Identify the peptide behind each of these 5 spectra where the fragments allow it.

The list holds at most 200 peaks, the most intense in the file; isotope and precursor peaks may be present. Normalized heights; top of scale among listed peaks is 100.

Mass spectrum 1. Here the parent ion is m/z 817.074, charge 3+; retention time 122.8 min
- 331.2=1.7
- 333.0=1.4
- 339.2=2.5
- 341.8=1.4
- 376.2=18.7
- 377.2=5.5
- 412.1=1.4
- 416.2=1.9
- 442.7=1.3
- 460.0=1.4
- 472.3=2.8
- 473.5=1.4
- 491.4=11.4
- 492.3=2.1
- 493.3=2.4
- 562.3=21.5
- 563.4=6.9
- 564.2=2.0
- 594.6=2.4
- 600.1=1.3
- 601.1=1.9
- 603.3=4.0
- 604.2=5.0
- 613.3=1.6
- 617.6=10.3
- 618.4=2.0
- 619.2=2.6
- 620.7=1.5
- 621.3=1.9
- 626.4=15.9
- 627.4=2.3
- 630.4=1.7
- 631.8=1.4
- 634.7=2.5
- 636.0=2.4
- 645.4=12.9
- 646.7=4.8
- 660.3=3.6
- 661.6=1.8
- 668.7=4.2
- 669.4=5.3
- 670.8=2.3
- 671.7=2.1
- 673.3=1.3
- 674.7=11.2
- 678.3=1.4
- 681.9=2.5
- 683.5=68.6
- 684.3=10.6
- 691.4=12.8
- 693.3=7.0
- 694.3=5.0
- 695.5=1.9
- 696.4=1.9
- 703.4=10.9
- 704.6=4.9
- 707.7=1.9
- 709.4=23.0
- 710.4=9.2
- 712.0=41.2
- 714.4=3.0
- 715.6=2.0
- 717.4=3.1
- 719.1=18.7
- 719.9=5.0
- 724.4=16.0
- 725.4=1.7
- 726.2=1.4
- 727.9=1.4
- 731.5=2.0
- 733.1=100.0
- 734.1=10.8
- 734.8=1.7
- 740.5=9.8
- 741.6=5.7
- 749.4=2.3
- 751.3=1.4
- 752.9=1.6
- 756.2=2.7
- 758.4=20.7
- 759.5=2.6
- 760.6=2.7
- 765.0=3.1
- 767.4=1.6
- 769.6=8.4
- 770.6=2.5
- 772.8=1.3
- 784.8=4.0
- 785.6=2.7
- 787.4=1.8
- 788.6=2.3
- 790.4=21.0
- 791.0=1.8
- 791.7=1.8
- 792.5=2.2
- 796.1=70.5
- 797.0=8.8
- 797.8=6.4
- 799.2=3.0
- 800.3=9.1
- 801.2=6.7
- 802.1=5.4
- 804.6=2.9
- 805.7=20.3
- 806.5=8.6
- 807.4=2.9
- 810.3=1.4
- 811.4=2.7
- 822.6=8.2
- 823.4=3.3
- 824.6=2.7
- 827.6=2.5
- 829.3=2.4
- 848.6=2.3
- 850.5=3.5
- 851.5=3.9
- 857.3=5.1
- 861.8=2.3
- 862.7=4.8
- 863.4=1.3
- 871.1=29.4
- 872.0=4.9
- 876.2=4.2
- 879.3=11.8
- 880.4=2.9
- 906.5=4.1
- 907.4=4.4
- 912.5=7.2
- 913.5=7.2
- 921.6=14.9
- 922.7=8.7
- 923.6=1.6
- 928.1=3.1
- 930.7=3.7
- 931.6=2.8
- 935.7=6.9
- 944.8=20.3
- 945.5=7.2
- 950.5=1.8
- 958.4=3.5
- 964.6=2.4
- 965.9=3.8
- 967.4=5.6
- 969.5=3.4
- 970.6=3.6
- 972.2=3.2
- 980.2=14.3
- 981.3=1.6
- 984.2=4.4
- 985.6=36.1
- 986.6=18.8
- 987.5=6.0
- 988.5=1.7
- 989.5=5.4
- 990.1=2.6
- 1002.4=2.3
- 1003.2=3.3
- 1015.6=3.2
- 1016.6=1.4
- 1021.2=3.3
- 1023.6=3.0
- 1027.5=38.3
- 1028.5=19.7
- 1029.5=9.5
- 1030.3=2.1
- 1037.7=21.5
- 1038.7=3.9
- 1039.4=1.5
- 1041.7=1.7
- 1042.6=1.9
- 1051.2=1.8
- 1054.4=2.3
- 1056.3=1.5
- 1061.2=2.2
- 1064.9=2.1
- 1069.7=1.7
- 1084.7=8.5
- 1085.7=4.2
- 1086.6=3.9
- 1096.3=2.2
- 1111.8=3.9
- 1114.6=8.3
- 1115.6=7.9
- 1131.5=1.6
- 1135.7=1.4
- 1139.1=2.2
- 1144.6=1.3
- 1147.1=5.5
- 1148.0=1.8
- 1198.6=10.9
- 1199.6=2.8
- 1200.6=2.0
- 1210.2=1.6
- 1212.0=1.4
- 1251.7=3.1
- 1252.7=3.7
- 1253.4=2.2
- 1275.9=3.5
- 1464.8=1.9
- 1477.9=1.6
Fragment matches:
376.2 y1
491.4 y2
562.3 y3
709.4 y4
822.6 y5
985.6 y6
1084.7 y7
1198.6 y8
712.0 y10(2+)
769.6 y11(2+)
989.5 y14(2+)
472.3 b2
749.4 b4
912.5 b5
1027.5 b6
1114.6 b7
626.4 b8(2+)
683.5 b9(2+)
733.1 b10(2+)
871.1 b12(2+)
944.8 b13(2+)
980.2 b14(2+)
1037.7 b15(2+)
691.4 y4-H2O
377.2 y1 13C
492.3 y2 13C
563.4 y3 13C
710.4 y4 13C
823.4 y5 13C
986.6 y6 13C
1028.5 b6 13C
1085.7 y7 13C
1199.6 y8 13C
Peptide matches:
1. [TMT6plex]-LEYNYN[Deamidated]SHNVYIM[Oxidation]ADK[TMT6plex] (moderate, 70%)
2. [TMT6plex]-LEYN[Deamidated]YNSHNVYIM[Oxidation]ADK[TMT6plex] (very low, 20%)
Localization is not certain.

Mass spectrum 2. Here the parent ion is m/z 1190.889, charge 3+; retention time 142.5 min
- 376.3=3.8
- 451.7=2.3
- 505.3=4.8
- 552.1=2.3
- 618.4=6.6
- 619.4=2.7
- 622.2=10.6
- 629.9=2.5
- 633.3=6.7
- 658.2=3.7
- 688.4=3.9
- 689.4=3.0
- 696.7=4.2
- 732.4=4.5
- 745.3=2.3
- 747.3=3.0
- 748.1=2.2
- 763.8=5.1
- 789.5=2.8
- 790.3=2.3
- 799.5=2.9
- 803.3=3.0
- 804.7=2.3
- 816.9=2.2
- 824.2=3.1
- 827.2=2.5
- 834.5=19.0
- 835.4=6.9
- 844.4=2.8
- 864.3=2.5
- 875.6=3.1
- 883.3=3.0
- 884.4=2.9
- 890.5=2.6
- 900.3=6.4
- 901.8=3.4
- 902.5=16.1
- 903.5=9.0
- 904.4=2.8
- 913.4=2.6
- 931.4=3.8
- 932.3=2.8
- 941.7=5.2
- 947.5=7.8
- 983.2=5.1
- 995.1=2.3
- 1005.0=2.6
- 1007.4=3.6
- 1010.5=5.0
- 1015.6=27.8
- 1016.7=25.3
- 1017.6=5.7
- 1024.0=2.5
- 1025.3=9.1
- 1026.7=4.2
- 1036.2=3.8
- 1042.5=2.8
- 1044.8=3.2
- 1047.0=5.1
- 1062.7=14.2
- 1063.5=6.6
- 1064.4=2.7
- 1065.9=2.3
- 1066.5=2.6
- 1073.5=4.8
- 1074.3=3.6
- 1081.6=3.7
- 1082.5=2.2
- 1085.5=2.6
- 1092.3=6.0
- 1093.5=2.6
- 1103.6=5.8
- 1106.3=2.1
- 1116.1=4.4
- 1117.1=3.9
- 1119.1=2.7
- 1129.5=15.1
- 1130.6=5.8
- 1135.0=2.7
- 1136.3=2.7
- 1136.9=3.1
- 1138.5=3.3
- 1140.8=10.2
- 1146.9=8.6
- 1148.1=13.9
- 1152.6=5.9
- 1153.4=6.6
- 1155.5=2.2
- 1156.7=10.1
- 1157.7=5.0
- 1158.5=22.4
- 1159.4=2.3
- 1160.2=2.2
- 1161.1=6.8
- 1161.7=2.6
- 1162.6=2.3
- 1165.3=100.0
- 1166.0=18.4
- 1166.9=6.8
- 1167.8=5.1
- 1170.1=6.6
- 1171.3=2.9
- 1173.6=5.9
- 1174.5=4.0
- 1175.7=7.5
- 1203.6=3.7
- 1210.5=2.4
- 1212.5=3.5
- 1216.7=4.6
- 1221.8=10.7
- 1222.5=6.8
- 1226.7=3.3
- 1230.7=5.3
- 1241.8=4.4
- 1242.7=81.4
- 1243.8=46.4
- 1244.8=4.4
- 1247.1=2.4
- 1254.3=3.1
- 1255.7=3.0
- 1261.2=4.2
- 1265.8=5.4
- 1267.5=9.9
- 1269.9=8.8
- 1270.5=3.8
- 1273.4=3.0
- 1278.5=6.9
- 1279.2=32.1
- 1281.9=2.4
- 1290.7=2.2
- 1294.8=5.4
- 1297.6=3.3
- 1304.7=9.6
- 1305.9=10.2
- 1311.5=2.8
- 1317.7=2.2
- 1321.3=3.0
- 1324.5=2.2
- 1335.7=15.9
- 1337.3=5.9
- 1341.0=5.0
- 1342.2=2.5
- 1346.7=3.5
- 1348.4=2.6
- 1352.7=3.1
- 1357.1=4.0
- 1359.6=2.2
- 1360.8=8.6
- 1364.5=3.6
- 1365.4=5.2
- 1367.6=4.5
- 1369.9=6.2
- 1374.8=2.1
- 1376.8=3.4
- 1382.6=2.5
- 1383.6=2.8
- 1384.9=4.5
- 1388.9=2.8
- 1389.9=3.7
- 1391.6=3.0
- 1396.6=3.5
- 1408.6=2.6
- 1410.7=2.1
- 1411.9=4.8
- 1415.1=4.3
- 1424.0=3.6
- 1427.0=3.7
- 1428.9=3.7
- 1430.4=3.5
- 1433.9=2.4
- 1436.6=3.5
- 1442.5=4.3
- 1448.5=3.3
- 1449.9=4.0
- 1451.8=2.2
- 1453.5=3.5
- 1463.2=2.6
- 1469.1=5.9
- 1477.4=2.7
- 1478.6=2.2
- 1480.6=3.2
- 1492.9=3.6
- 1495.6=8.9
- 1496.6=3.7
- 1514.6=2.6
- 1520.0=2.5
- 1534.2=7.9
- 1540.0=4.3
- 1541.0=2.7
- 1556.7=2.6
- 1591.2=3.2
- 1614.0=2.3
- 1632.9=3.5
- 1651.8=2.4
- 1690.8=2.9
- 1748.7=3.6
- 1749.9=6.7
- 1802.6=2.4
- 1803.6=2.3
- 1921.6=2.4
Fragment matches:
505.3 y4
618.4 y5
747.3 y6
834.5 y7
947.5 y8
1062.7 y9
1304.7 y11
1165.3 y20(2+)
1221.8 y21(2+)
688.4 b4
789.5 b5
902.5 b6
1015.6 b7
1129.5 b8
1242.7 b9
622.2 b9(2+)
1269.9 y22-H2O(2+) or y22-NH3(2+)
1158.5 precursor-H3PO4(3+)
619.4 y5 13C
835.4 y7 13C
903.5 b6 13C
1130.6 b8 13C
1243.8 b9 13C
Peptide matches:
1. [TMT6plex]-DSQQTLINIPSLNDSDS[Phospho]EIEDISEIESNR (low, 45%)
2. [TMT6plex]-DSQQTLINIPSLNDS[Phospho]DSEIEDISEIESNR (low, 40%)
3. [TMT6plex]-DSQQTLINIPS[Phospho]LNDSDSEIEDISEIESNR (very low, 5%)
Localization is not certain.

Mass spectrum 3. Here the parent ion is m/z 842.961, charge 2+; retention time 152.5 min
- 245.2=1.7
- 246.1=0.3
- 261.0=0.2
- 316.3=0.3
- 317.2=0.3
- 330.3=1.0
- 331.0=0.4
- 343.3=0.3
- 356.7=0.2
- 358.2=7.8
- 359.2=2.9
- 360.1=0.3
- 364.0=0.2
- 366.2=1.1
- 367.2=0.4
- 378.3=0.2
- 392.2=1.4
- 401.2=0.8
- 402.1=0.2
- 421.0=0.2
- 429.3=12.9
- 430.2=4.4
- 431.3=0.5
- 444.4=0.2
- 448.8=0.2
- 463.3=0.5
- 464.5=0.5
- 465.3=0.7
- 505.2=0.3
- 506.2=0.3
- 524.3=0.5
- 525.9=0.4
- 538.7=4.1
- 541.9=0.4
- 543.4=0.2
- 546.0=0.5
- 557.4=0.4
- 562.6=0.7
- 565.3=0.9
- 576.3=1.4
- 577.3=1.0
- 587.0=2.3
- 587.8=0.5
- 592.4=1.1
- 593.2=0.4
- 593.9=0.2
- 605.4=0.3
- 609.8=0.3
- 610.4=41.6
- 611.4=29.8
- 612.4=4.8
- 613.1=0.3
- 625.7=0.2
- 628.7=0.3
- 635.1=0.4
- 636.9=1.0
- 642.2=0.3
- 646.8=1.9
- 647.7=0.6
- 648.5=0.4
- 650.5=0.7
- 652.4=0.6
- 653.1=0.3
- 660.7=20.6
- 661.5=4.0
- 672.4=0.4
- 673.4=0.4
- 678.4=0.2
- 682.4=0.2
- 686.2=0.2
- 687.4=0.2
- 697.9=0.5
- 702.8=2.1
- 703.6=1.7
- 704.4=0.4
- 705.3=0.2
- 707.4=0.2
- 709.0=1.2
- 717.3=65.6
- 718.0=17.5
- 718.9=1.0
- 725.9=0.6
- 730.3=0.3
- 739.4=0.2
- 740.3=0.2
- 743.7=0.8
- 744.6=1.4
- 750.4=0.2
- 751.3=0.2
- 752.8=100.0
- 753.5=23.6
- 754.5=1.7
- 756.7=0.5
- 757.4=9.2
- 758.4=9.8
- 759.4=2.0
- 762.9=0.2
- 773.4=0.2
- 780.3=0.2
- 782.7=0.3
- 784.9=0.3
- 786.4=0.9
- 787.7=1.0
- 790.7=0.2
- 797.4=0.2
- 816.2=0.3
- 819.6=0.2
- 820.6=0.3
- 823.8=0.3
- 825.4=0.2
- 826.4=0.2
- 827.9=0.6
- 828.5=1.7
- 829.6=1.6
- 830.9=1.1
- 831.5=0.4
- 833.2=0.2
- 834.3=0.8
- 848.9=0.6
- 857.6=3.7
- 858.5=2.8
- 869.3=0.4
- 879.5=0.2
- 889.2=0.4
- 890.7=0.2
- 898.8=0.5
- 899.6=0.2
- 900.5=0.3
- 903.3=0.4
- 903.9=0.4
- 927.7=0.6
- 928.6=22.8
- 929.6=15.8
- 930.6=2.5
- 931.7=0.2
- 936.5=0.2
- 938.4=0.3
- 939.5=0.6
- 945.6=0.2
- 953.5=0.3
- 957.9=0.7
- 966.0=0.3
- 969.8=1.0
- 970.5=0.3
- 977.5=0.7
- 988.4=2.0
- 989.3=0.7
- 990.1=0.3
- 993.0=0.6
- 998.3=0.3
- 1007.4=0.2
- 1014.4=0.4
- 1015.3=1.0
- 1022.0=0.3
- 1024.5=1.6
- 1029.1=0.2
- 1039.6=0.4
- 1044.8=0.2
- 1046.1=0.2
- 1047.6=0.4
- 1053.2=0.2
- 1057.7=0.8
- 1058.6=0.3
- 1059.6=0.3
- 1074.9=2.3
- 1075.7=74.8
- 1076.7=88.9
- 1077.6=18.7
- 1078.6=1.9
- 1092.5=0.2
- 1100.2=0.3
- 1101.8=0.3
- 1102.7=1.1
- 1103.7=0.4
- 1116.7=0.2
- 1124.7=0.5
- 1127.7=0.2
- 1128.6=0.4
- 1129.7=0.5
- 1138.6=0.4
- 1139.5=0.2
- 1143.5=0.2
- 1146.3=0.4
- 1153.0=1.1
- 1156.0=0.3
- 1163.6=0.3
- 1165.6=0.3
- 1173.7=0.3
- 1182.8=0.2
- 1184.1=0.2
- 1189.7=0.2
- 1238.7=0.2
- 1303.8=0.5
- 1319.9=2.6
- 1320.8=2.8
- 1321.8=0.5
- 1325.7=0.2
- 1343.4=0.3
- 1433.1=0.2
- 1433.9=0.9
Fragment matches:
610.4 y5
757.4 y6
857.6 b6
928.6 b7
1075.7 b8
1319.9 b10
758.4 a5
929.6 b7 13C
Peptide matches:
1. [TMT6plex]-LTLDNAAFPFLAY (high, 85%)
Matched intensity: 26%

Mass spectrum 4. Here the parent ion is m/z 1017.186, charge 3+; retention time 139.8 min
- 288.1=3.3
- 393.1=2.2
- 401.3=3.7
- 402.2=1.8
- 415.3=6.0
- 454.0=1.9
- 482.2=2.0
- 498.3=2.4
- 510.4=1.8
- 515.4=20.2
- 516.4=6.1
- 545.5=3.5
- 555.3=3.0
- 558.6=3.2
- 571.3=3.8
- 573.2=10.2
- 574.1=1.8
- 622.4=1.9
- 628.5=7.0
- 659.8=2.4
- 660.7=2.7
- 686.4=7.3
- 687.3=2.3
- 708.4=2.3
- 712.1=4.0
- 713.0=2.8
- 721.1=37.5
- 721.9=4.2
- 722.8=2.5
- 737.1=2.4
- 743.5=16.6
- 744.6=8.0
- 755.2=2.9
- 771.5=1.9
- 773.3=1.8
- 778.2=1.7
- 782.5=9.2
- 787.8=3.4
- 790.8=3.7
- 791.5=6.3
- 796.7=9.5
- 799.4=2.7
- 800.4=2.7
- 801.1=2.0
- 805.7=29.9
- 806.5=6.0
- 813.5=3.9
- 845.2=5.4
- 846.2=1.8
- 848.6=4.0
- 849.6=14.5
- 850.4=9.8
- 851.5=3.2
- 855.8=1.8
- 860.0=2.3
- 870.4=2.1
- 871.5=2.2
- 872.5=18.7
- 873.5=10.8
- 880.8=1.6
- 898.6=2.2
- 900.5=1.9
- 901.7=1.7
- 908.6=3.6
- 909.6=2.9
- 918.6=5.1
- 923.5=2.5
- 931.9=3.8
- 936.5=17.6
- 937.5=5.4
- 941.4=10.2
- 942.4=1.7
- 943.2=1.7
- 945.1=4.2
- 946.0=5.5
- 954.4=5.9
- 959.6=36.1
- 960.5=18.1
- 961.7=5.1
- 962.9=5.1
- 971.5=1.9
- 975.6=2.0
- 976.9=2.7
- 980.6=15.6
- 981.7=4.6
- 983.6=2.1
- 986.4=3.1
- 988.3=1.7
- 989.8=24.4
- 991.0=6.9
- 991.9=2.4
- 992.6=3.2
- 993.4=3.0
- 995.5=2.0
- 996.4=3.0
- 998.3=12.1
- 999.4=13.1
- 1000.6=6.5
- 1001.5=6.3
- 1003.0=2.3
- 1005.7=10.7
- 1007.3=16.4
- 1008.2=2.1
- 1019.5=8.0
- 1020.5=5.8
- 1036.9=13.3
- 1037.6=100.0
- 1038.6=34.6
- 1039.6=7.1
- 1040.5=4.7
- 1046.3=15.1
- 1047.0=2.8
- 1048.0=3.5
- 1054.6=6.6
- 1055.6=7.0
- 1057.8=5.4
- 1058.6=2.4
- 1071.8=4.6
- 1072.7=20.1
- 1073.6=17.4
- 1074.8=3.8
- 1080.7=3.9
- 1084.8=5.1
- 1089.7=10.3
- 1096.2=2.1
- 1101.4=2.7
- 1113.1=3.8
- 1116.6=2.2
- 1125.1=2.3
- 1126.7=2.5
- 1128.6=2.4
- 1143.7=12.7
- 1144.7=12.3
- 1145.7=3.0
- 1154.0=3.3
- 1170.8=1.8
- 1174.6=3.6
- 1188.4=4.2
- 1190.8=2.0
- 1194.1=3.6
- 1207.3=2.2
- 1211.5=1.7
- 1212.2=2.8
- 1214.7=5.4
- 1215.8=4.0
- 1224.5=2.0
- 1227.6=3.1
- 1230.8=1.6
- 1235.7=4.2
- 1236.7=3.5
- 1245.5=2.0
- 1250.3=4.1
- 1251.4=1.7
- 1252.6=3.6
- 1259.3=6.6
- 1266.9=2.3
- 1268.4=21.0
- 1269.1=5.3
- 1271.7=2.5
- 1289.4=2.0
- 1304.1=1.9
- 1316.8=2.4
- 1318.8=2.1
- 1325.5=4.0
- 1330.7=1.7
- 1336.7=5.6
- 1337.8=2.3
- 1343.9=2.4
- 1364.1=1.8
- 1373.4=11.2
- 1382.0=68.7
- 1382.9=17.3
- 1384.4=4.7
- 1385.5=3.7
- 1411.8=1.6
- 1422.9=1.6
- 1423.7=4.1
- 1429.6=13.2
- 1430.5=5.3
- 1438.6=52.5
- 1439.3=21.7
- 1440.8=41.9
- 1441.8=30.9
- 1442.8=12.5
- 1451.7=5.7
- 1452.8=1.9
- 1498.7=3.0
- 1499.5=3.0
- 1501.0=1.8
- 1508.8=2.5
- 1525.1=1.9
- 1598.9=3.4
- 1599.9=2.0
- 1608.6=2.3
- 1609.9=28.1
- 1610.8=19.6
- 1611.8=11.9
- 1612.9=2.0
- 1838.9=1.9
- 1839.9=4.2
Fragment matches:
401.3 y3
515.4 y4
628.5 y5
743.5 y6
872.5 y7
959.6 y8
1072.7 y9
1143.7 y10
1214.7 y11
1440.8 y13
721.1 y13(2+)
1598.9 y15
1007.3 y19(2+)
571.3 b3
686.4 b4
849.6 b5
936.5 b6
1037.6 b7
1235.7 b9
1336.7 b10
1451.7 b11
1508.8 b12
1609.9 b13
805.7 b13(2+)
989.8 b17(2+)
1046.3 b18(2+)
1089.7 b19(2+)
1268.4 b22(2+)
1382.0 b24(2+)
1438.6 b25(2+)
998.3 y19-H2O(2+)
1318.8 b10-H2O
796.7 b13-H2O(2+)
980.6 b17-H2O(2+)
516.4 y4 13C
687.3 b4 13C
744.6 y6 13C
850.4 b5 13C
873.5 y7 13C
937.5 b6 13C
960.5 y8 13C
1038.6 b7 13C
1073.6 y9 13C
1215.8 y11 13C
1236.7 b9 13C
1337.8 b10 13C
1441.8 y13 13C
1452.8 b11 13C
1599.9 y15 13C
1610.8 b13 13C
Peptide matches:
1. [TMT6plex]-EVLDYSTPTTN[Deamidated]GTPEAALSEDINLIR (very high, 98%)
Matched intensity: 59%

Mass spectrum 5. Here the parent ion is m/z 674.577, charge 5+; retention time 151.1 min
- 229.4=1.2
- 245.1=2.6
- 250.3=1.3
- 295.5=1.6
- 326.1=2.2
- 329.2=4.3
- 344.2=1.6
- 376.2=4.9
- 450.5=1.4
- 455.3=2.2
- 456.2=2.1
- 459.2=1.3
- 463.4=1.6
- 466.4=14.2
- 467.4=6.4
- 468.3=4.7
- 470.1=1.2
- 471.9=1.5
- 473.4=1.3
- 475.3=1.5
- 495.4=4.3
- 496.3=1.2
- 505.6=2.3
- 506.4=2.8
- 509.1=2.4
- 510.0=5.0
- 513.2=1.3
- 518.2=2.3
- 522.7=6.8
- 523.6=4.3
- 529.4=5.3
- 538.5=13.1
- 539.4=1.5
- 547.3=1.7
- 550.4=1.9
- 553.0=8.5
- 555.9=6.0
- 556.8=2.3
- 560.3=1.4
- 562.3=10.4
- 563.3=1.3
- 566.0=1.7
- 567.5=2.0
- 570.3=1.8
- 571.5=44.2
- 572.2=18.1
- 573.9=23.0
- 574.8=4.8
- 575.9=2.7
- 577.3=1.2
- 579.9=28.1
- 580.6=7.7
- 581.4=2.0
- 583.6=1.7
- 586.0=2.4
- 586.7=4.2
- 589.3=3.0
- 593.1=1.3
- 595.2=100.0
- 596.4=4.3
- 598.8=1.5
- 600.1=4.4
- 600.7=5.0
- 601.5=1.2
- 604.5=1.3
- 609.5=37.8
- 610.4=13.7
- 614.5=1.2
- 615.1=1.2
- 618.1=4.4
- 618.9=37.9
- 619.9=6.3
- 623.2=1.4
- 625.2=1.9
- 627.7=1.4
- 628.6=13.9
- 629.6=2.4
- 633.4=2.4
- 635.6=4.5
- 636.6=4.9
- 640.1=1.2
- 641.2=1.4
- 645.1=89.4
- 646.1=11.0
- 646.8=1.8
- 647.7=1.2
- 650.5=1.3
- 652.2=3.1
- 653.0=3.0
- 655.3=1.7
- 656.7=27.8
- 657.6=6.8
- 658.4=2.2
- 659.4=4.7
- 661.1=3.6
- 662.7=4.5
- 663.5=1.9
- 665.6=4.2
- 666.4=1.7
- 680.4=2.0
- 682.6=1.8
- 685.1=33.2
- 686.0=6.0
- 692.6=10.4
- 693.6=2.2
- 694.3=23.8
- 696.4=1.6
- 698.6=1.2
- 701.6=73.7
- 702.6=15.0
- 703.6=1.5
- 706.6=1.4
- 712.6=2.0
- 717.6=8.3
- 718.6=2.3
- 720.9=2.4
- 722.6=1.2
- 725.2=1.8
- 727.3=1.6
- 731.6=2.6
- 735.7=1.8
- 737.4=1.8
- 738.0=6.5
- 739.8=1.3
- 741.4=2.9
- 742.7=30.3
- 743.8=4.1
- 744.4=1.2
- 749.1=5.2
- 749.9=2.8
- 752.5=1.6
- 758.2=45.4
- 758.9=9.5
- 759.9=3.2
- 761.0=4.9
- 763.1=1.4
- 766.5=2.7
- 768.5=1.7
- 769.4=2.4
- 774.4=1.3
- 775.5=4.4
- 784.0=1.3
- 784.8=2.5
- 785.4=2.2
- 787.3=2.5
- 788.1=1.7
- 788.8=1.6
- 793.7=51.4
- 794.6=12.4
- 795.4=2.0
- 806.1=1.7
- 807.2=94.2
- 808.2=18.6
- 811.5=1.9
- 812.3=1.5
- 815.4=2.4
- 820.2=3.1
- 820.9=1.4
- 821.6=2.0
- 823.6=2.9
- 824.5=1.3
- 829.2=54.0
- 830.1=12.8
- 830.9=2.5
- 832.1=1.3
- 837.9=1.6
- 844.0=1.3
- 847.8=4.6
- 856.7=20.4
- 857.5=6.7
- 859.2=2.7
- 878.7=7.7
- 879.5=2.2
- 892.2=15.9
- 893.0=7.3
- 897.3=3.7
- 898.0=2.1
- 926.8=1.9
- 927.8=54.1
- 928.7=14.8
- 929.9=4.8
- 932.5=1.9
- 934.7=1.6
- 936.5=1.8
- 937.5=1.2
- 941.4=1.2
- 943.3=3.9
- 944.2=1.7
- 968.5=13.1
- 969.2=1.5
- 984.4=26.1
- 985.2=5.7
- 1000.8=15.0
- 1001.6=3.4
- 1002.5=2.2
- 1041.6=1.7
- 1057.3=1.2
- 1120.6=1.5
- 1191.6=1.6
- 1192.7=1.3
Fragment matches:
329.2 y3
466.4 y4
680.4 y6
573.9 y10(2+)
609.5 y11(2+)
645.1 y12(2+)
701.6 y13(2+)
758.2 y14(2+)
793.7 y15(2+)
829.2 y16(2+)
553.0 y16(3+)
1000.8 y19(2+)
579.9 b6(2+)
628.6 b7(2+)
685.1 b8(2+)
742.7 b9(2+)
807.2 b10(2+)
856.7 b11(2+)
892.2 b12(2+)
927.8 b13(2+)
984.4 b14(2+)
968.5 b23(3+)
692.6 y13-H2O(2+)
Peptide matches:
1. [TMT6plex]-IK[TMT6plex]ETLDPIDEVAALIAATIHDVDHPGR isolated at M+1 (very high, 98%)
Matched intensity: 48%

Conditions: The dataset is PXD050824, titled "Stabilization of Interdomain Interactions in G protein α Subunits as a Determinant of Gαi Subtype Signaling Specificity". This one is from Homo sapiens. Proximity-labeling proteomics compared the interaction partners of the closely related G protein subunits Gαi1 and Gαi2 to explain why Gαi1 engages targets such as PDZ-RhoGEF more strongly. Labeled proteins were digested on bead, multiplexed with TMT 11-plex and fractionated, so each run mixes all conditions. Proteins were proteolysed with trypsin. The peptide ions were fragmented by CID; the mass spectrometer was Orbitrap Fusion. Expect fragment mass errors of up to 0.5 m/z.